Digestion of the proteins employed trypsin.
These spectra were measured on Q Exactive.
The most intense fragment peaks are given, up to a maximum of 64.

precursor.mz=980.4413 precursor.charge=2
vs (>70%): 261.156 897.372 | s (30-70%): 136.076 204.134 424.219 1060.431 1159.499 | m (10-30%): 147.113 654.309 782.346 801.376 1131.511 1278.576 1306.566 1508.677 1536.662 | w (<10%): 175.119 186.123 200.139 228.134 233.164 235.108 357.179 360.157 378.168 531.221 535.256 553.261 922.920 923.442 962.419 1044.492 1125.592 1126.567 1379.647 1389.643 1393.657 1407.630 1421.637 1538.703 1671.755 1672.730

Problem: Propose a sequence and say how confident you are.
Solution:
1) DFREYADYVFTEYGGK, 99%

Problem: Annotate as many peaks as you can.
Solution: Imm-Y 136.076; y1 147.113; y2-18 186.123; y2 204.134; a2 235.108; y3 261.156; int. DYV 378.168; y4 424.219; b4-17 531.221; y5-18 535.256; y5 553.261; y6 654.309; b6 782.346; y7 801.376; b7 897.372; y15^2 922.920; b8 1060.431; a9 1131.511; b9 1159.499; a10 1278.576; b10 1306.566; b11 1407.630; b12 1536.662

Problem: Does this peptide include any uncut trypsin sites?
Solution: 1 altogether: after R3.

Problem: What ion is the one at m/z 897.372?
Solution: Peak at m/z 897.372, assigned b7: the first 7 residues (DFREYAD), charge 1+.